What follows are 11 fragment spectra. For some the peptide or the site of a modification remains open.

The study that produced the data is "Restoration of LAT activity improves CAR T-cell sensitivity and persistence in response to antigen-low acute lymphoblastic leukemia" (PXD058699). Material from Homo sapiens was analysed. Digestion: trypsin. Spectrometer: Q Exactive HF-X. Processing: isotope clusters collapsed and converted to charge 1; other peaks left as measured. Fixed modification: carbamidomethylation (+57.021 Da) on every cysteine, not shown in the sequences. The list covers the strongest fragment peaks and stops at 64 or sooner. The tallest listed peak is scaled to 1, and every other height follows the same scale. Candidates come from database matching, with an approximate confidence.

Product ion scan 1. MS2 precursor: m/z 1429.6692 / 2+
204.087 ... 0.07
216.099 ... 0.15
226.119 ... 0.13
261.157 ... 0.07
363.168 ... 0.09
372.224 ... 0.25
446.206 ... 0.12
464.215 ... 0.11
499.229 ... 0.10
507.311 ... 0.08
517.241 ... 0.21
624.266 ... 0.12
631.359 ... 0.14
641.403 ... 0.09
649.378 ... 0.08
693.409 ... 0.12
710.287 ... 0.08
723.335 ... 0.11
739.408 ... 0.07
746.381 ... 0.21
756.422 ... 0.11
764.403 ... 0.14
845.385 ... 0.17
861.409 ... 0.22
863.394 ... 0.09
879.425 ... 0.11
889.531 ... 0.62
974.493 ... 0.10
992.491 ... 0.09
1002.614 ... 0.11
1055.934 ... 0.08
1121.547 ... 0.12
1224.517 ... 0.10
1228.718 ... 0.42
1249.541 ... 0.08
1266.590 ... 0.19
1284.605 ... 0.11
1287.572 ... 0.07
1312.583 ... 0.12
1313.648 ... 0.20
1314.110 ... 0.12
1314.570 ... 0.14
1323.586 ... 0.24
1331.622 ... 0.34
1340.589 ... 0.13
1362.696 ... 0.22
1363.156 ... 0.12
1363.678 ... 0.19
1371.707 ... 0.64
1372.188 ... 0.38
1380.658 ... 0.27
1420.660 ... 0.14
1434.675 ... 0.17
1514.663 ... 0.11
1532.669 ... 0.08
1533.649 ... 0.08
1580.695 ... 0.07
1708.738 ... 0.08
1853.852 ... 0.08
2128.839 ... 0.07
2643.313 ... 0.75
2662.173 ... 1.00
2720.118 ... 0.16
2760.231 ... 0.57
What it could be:
1. EEHLDVAS(+79.97)PDK(+4.03)ASS(+79.97)PELPVSVENIK(+4.03), weak
2. EEHLDVASPDK(+4.03)AS(+79.97)S(+79.97)PELPVSVENIK(+4.03), very weak
3. EEHLDVAS(+79.97)PDK(+4.03)AS(+79.97)SPELPVSVENIK(+4.03), very weak
Peaks accounted for under the best match:
507.31,y4
624.27,b5
649.38,y12-H3PO4^2
693.41,y6
723.34,b6
863.39,b8-H3PO4
889.53,y8
1002.61,y9
1228.72,y11
1287.57,b11-H2O
1420.66,p-H2O^2
1532.67,b14-H3PO4

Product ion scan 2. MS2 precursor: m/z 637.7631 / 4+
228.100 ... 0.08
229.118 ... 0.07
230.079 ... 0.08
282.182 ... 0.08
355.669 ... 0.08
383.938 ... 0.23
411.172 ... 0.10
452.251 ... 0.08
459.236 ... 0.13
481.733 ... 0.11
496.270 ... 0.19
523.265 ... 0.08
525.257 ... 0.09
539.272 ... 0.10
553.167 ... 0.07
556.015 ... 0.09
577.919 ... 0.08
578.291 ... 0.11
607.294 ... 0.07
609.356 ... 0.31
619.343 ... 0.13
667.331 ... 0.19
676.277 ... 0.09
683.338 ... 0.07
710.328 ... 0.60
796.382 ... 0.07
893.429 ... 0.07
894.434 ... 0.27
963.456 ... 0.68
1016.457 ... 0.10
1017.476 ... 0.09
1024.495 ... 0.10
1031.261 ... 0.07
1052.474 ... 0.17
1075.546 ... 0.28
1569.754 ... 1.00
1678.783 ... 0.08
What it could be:
1. DGLHFLPHASSSAQS(+79.97)PCGS(+79.97)PGM(+15.99)K(+4.03), very weak
2. DGLHFLPHASSS(+79.97)AQSPCGS(+79.97)PGM(+15.99)K(+4.03), very weak
Peaks accounted for under the best match:
452.25,y4
459.24,b8^2
578.29,y6-H3PO4
676.28,y6
683.34,b6
1075.55,b10

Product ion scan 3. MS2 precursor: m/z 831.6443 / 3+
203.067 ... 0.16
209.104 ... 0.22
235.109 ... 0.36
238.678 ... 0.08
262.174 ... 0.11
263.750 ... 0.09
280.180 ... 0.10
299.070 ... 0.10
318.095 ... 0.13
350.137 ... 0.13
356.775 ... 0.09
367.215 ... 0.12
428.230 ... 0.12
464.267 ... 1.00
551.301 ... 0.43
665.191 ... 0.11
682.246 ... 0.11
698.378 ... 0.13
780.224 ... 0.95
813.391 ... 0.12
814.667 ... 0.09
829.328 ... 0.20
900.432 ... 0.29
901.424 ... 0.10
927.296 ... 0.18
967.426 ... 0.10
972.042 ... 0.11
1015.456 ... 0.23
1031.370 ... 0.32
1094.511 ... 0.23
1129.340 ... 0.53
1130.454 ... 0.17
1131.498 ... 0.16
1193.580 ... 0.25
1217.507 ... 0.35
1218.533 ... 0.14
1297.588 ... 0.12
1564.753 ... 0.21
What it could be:
1. HAS(+79.97)SSDDFSDFSDDSDFSPSEK(+4.03), weak
2. HASS(+79.97)SDDFSDFSDDSDFSPSEK(+4.03), very weak
3. HASSS(+79.97)DDFSDFSDDSDFSPSEK(+4.03), very weak
Peaks accounted for under the best match:
203.07,internal SD
209.10,b2
235.11,internal FS
262.17,y2-H2O
280.18,y2
318.10,internal SDD
350.14,internal DFS
367.22,y3
464.27,y4
551.30,y5
665.19,b6
682.25,b7-H3PO4
698.38,y6
780.22,b7
813.39,y7
829.33,b8-H3PO4
900.43,y8
927.30,b8
1015.46,y9
1031.37,b10-H3PO4
1129.34,b10
1217.51,y11

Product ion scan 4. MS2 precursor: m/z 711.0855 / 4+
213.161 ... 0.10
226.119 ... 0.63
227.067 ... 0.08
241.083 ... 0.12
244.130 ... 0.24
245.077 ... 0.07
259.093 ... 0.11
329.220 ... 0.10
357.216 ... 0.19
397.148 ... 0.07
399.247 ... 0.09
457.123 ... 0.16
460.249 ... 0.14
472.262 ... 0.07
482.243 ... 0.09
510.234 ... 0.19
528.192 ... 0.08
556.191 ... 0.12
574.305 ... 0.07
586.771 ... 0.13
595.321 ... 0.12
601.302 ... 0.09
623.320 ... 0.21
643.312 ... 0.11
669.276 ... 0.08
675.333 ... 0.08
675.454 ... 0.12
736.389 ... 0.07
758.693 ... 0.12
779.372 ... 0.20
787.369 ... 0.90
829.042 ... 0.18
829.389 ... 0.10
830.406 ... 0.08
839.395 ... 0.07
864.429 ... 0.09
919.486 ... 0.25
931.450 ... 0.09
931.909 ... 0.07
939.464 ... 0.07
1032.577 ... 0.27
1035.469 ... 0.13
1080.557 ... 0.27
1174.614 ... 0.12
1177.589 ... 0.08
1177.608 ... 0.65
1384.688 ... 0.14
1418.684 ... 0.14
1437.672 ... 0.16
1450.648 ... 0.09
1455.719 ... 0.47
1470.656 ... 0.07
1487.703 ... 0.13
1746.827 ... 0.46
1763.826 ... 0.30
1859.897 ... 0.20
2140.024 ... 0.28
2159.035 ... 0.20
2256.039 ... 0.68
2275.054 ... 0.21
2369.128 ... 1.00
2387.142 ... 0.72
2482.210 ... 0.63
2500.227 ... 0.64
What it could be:
1. GSVILDSGHLST(+79.97)ASSSDDLK(+4.03)GEEGSFR(+6.02), very weak
2. GSVILDSGHLSTAS(+79.97)SSDDLK(+4.03)GEEGSFR(+6.02), very weak
3. GSVILDSGHLSTASS(+79.97)SDDLK(+4.03)GEEGSFR(+6.02), very weak
4. GSVILDSGHLS(+79.97)TASSSDDLK(+4.03)GEEGSFR(+6.02), very weak
Peaks accounted for under the best match:
226.12,b3-H2O
244.13,b3
329.22,a4
357.22,b4
397.15,internal DSGH
460.25,y8^2
472.26,y4
574.31,y10^2
601.30,y5
675.33,y12^2
787.37,y7
829.04,y23^3
839.40,y16-H3PO4^2
919.49,y8
931.91,y17^2
939.46,y18-H3PO4^2
1032.58,y9
1418.68,y13-H2O
2159.04,y21-H3PO4
2387.14,y23-H3PO4
2500.23,y24-H3PO4

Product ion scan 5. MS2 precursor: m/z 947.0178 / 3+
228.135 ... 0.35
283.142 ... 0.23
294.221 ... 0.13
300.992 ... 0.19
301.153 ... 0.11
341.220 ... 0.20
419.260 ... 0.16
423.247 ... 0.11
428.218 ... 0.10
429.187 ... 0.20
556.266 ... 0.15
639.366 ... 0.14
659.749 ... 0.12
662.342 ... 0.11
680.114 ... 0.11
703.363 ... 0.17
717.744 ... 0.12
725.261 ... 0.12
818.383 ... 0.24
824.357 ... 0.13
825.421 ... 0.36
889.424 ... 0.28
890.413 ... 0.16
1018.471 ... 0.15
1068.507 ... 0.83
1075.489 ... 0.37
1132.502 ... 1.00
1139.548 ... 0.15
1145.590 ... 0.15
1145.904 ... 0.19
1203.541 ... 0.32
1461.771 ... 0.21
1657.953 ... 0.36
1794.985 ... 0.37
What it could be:
1. VQEAQDSDS(+79.97)DS(+79.97)EGGAAGGEADM(+15.99)DFLR(+6.02), very weak
2. VQEAQDS(+79.97)DSDS(+79.97)EGGAAGGEADM(+15.99)DFLR(+6.02), very weak
3. VQEAQDS(+79.97)DS(+79.97)DSEGGAAGGEADM(+15.99)DFLR(+6.02), very weak
Peaks accounted for under the best match:
228.14,b2
294.22,y2
428.22,b4
556.27,b5
703.36,y5
818.38,y6
825.42,y7-CH4SO
889.42,y7
1018.47,y8
1068.51,y10-CH4SO
1075.49,y9
1132.50,y10
1139.55,y11-CH4SO
1203.54,y11

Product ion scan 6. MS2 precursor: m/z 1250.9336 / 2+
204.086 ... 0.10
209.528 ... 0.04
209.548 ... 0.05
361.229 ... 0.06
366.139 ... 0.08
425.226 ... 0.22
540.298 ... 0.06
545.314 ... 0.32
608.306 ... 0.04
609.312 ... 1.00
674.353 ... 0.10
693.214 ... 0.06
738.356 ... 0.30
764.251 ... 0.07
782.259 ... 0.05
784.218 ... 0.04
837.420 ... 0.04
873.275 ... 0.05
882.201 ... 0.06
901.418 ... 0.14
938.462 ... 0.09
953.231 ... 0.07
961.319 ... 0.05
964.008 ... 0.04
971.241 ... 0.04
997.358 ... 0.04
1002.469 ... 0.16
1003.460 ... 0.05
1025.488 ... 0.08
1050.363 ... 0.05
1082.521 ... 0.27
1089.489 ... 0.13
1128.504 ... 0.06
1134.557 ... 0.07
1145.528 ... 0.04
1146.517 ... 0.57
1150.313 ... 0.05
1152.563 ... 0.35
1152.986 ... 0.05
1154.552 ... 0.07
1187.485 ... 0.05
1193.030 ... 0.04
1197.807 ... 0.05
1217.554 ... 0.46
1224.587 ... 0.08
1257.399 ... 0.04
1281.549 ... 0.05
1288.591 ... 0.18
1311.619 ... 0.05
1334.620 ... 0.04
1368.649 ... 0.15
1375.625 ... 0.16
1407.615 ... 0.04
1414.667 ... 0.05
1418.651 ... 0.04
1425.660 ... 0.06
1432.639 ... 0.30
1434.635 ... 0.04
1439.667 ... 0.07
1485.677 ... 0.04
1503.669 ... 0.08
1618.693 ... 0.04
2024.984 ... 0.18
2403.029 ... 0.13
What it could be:
1. EDS(+79.97)CS(+79.97)GSDAGSAAGSTYEPSPM(+15.99)R(+6.02), weak
2. EDS(+79.97)CSGS(+79.97)DAGSAAGSTYEPSPM(+15.99)R(+6.02), very weak
3. EDSCS(+79.97)GS(+79.97)DAGSAAGSTYEPSPM(+15.99)R(+6.02), very weak
Peaks accounted for under the best match:
361.23,y3-CH4SO
425.23,y3
545.31,y5-CH4SO
609.31,y5
674.35,y6-CH4SO
738.36,y6
837.42,y7-CH4SO
901.42,y7
938.46,y8-CH4SO
971.24,b9-H3PO4
1002.47,y8
1082.52,y10-CH4SO
1089.49,y9
1128.50,y10-H2O
1146.52,y10
1217.55,y11
1224.59,y12-CH4SO
1288.59,y12
1311.62,y13-CH4SO
1368.65,y14-CH4SO
1375.63,y13
1432.64,y14
1485.68,y15-H2O
1503.67,y15
1618.69,y16

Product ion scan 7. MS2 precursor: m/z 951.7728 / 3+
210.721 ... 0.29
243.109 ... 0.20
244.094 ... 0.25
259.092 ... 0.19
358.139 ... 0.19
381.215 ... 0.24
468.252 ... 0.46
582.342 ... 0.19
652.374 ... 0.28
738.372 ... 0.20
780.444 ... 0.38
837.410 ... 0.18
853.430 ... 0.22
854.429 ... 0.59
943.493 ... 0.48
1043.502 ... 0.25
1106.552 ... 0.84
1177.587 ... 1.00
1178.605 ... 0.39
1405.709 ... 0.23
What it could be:
1. S(+79.97)PSPVANTDASVNQDIAYYQALSAER(+6.02), weak
2. SPS(+79.97)PVANTDASVNQDIAYYQALSAER(+6.02), very weak
3. SPSPVANTDAS(+79.97)VNQDIAYYQALSAER(+6.02), very weak
Peaks accounted for under the best match:
243.11,internal NQ
244.09,internal QD
358.14,internal NQD
381.22,y3
468.25,y4
652.37,y6
780.44,y7
943.49,y8
1106.55,y9
1177.59,y10
1405.71,y12

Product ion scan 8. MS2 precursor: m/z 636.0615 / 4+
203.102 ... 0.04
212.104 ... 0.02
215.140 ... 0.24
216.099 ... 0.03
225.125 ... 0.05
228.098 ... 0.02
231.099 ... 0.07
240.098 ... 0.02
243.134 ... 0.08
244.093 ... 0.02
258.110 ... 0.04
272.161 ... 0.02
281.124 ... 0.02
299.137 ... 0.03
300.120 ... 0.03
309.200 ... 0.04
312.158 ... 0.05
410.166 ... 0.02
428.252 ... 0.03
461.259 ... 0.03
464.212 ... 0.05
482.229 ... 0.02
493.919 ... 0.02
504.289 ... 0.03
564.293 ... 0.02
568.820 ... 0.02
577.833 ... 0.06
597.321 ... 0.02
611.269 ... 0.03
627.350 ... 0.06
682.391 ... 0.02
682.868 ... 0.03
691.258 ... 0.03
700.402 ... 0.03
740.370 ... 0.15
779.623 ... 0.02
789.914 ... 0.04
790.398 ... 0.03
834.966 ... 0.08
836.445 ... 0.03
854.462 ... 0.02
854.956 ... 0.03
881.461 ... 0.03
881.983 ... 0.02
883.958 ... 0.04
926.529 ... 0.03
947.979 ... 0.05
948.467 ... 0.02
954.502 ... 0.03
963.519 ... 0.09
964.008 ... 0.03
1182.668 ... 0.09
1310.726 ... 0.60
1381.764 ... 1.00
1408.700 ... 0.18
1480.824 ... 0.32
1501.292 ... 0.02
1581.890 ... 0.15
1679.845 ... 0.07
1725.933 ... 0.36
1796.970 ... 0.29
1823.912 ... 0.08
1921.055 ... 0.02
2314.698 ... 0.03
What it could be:
1. ELSSTEAGSTVAGAALR(+6.02)PSHHS(+79.97)QR(+6.02), weak
2. ELSSTEAGSTVAGAALR(+6.02)PS(+79.97)HHSQR(+6.02), weak
Peaks accounted for under the best match:
203.10,internal TE-CO
215.14,a2
216.10,internal AGS
225.13,b2-H2O
231.10,internal TE
240.10,internal EAG-H2O
243.13,b2
258.11,internal EAG
272.16,internal TVA
309.20,y2
312.16,b3-H2O
410.17,y6-H2O^2
493.92,y13^3
627.35,y11-H3PO4^2
740.37,y13^2
789.91,y14^2
834.97,y16-H3PO4^2
883.96,y16^2
947.98,y18^2
963.52,y19-H3PO4^2
1182.67,y10-H3PO4
1310.73,y12-H3PO4
1381.76,y13-H3PO4
1408.70,y12
1480.82,y14-H3PO4
1581.89,y15-H3PO4
1679.85,y15
1725.93,y17-H3PO4
1796.97,y18-H3PO4
1823.91,y17

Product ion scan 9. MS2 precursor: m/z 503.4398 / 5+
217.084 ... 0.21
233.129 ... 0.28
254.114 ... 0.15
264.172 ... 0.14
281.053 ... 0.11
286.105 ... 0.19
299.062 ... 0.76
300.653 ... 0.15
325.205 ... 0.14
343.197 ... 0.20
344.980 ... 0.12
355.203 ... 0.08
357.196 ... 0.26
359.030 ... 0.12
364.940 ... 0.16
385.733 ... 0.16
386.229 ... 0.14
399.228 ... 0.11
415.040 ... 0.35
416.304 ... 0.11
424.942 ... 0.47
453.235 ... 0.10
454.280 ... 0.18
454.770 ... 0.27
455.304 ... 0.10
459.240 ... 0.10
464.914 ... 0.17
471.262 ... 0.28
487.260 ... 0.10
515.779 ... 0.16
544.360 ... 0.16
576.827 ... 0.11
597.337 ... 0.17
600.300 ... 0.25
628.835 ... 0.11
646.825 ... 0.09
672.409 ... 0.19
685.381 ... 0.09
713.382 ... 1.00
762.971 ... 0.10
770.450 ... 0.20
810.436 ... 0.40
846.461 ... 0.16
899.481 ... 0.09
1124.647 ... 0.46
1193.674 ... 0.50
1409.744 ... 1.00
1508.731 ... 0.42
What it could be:
1. R(+6.02)HQDGLPYIDDS(+79.97)PSSSPHLSSK(+4.03), moderate
2. R(+6.02)HQDGLPY(+79.97)IDDSPSSSPHLSSK(+4.03), very weak
Peaks accounted for under the best match:
300.65,b5^2
325.21,y3
357.20,b6^2
487.26,b8^2
515.78,y10^2
600.30,b5
672.41,y6
713.38,b6
810.44,b7
846.46,y8

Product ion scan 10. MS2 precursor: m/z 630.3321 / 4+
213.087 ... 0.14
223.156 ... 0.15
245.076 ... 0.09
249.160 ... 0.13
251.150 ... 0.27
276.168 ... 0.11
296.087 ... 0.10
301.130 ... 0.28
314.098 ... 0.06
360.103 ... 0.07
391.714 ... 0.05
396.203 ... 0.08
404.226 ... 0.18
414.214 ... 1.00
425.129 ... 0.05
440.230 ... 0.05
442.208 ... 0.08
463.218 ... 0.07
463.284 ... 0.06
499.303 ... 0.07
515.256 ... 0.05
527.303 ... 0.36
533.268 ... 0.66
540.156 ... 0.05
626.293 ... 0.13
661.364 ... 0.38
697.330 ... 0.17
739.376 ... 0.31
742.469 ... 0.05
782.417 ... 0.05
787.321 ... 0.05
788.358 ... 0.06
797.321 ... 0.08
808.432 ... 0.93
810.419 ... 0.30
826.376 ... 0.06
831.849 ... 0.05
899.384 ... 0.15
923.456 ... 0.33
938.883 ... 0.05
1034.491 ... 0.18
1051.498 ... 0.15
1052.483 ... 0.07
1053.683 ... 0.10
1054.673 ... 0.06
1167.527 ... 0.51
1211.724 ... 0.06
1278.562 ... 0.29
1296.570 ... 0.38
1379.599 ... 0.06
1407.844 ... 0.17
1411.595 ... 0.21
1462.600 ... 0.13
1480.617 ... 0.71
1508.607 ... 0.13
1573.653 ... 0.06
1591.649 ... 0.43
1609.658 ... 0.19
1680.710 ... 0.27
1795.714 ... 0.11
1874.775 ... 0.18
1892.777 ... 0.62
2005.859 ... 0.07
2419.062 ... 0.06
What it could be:
1. IACR(+6.02)S(+79.97)PQPDPVGTPTIFK(+4.03)PQSK(+4.03), very weak
Peaks accounted for:
463.28,y4
742.47,y6
899.38,b7
1211.72,y11
1407.84,y13

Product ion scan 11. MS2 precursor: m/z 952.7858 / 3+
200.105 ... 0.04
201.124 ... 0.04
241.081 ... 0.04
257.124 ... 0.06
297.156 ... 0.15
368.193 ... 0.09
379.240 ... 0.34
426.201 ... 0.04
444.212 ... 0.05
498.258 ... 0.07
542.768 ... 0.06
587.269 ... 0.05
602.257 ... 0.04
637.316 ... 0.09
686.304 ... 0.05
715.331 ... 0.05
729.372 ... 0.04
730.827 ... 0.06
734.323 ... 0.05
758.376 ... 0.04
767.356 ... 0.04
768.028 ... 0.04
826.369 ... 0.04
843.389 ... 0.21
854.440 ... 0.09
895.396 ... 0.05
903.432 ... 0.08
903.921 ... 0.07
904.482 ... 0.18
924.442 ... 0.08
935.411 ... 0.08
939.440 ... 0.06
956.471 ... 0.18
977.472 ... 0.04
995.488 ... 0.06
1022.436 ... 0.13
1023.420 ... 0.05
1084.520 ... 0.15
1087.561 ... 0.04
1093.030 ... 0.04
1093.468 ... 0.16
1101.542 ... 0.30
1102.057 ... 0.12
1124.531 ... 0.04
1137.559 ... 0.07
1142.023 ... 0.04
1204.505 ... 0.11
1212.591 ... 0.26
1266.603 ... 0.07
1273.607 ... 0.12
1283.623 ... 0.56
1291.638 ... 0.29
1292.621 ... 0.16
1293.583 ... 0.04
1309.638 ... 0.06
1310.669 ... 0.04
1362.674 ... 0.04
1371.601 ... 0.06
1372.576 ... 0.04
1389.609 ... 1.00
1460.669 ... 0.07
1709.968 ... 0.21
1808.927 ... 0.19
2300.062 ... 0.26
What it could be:
1. ISEEQQQLQQALAPAQASSNSST(+79.97)PTR(+6.02), moderate
2. ISEEQQQLQQALAPAQASSNSS(+79.97)TPTR(+6.02), very weak
3. ISEEQQQLQQALAPAQASSNS(+79.97)STPTR(+6.02), very weak
Peaks accounted for under the best match:
200.11,internal QA
201.12,b2
257.12,internal QQ
297.16,internal PAQ
368.19,internal APAQ
379.24,y3
587.27,b5
602.26,y11-H2O^2
686.30,y13-H2O^2
715.33,b6
730.83,y14^2
734.32,y6
826.37,b7-NH3
843.39,b7
924.44,y9-H3PO4
935.41,y8
939.44,b8-NH3
956.47,b8
995.49,y10-H3PO4
1022.44,y9
1084.52,b9
1093.47,y10
1204.51,y11-NH3
1212.59,b10
1266.60,b11-NH3
1283.62,b11
1291.64,y13-H3PO4
1362.67,y14-H3PO4
1371.60,y13-H2O
1372.58,y13-NH3
1389.61,y13
1460.67,y14